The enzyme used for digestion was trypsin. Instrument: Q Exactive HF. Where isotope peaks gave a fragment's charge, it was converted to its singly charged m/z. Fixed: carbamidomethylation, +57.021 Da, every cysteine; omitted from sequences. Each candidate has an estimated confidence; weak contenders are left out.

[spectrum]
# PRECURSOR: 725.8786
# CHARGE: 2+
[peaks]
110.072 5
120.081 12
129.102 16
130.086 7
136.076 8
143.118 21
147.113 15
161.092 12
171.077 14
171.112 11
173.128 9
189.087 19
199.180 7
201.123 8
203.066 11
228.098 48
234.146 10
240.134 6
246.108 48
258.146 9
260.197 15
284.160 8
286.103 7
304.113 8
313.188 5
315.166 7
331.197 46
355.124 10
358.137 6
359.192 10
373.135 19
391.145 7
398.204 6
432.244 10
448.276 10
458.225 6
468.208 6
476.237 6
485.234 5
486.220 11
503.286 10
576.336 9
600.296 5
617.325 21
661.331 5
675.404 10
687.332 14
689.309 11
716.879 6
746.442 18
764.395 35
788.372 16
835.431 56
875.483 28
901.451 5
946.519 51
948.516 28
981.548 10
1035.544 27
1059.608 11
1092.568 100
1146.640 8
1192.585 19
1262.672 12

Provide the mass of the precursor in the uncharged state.
The expression (m/z − 1.00728) × 2 evaluates to 1449.743 Da.

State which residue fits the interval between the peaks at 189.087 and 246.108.
Between the peaks lies a gap of 57.021, matching glycine (G), for which the residue mass is 57.021.

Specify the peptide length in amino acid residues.
15 residues long.

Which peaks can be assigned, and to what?
- 1092.57: y11
- 835.43: y8
- 228.10: b3-H2O
- 246.11: b3
- 331.20: a4
- 764.40: y7
- 948.52: y9
- 1035.54: y10
- 143.12: internal GI-CO
- 617.33: y6
- 189.09: b2
- 129.10: y1-H2O
- 260.20: y2
- 147.11: y1
- 171.08: b2-H2O
- 161.09: a2
- 120.08: imm(F)
- 1262.67: y13
- 171.11: internal GI
- 503.29: y5
- 432.24: y4
- 359.19: b4
- 173.13: internal SL-CO
- 258.15: internal SGI
- 201.12: internal SL
- 315.17: internal SGIG
- 130.09: y1-NH3
- 358.14: internal NAGD
- 240.13: internal SGI-H2O
- 716.88: precursor-H2O++
- 398.20: b5-H2O
- 600.30: y6-NH3
- 485.23: b6-H2O

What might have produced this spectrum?
TSGIGSLAFNAGDIK (99%)

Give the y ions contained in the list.
y1, y2, y4, y5, y6, y7, y8, y9, y10, y11 and y13.